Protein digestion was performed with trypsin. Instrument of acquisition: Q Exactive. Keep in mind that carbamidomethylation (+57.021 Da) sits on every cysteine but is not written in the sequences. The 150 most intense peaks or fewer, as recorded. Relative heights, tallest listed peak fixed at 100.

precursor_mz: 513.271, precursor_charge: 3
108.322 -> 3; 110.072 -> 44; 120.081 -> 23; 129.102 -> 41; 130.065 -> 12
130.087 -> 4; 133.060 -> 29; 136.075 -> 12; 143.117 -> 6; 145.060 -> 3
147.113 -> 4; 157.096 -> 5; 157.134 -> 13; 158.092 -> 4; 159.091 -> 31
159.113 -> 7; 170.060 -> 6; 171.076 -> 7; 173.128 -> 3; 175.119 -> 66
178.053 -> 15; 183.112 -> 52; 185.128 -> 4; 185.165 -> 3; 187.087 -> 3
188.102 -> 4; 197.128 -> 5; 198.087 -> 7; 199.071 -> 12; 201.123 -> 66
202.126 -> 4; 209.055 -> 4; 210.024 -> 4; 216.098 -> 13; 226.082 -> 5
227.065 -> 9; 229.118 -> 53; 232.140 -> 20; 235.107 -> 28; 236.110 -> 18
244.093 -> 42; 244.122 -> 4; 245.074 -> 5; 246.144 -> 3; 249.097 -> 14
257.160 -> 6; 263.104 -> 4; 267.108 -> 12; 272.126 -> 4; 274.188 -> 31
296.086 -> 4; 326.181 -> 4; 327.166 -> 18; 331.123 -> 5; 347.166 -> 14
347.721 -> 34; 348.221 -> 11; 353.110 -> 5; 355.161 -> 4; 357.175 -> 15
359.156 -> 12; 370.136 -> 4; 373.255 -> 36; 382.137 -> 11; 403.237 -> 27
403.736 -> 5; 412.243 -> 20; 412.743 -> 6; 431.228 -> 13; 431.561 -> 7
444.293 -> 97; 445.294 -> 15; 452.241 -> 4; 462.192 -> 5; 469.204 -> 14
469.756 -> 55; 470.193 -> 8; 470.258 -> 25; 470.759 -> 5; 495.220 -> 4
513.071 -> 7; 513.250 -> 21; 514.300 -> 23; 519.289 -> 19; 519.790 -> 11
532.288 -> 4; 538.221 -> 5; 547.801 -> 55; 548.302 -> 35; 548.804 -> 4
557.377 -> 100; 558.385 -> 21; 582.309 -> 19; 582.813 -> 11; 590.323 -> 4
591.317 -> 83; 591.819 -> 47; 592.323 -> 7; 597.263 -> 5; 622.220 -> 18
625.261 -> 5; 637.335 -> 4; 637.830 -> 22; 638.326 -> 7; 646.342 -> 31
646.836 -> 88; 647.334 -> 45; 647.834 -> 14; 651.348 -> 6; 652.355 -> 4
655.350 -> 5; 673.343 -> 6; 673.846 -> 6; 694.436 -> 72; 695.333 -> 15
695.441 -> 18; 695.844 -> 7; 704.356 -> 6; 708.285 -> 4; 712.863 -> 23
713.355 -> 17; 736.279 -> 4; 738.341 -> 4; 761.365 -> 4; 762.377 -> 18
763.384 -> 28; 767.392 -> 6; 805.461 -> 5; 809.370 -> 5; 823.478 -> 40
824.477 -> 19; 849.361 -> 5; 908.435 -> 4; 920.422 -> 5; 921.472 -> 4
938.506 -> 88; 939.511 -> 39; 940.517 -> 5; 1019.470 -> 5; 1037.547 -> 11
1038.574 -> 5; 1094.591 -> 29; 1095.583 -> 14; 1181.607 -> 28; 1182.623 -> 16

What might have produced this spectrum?
LDQSGVDEHLAVVR, probability 99%

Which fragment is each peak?
175.119 [y1]; 274.188 [y2]; 373.255 [y3]; 444.293 [y4]; 557.377 [y5]; 694.436 [y6]; 347.721 [y6(2+)]; 823.478 [y7]; 412.243 [y7(2+)]; 938.506 [y8]; 469.756 [y8(2+)]; 519.289 [y9(2+)]; 1094.591 [y10]; 547.801 [y10(2+)]; 591.317 [y11(2+)]; 655.350 [y12(2+)]; 712.863 [y13(2+)]; 229.118 [b2]; 357.175 [b3]; 158.092 [y1-17]; 257.160 [y2-17]; 805.461 [y7-18]; 403.237 [y7-18(2+)]; 921.472 [y8-17]; 582.309 [y11-18(2+)]; 646.342 [y12-18(2+)]; 646.836 [y12-17(2+)]; 673.343 [b13-18(2+)]; 201.123 [a2]; 129.102 [internal GV-28]; 145.060 [internal SG]; 157.096 [internal GV]; 157.134 [internal LA-28]; 185.128 [internal LA]; 188.102 [internal QS-28]; 198.087 [internal QS-18]; 216.098 [internal QS]; 227.065 [internal DE-18]; 244.093 [internal DQ]; 245.074 [internal DE]; 249.097 [internal EH-18]; 267.108 [internal EH]; 272.126 [internal GVD]; 331.123 [internal DQS]; 359.156 [internal SGVD]; 382.137 [internal DEH]; 495.220 [internal DEHL]; 110.072 [imm H]; 202.126 [a2 isotope]; 348.221 [y6(2+) isotope]; 403.736 [y7-18(2+) isotope]; 412.743 [y7(2+) isotope]; 445.294 [y4 isotope]; 470.258 [y8(2+) isotope]; 470.759 [y8(2+) 2nd isotope]; 519.790 [y9(2+) isotope]; 548.302 [y10(2+) isotope]; 548.804 [y10(2+) 2nd isotope]; 558.385 [y5 isotope]; 582.813 [y11-18(2+) isotope]; 591.819 [y11(2+) isotope]; 592.323 [y11(2+) 2nd isotope]; 647.334 [y12-17(2+) isotope]; 647.834 [y12-17(2+) 2nd isotope]; 673.846 [b13-18(2+) isotope]; 695.441 [y6 isotope]; 824.477 [y7 isotope]; 939.511 [y8 isotope]; 940.517 [y8 2nd isotope]

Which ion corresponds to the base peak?
At m/z 557.377 the ion is y5, which denotes the last 5 residues (LAVVR), charge 1+.

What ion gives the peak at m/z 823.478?
Peak m/z 823.478 -> y7: the last 7 residues (EHLAVVR), charge 1+.

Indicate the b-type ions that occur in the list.
b2 and b3.

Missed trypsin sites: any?
Zero missed sites.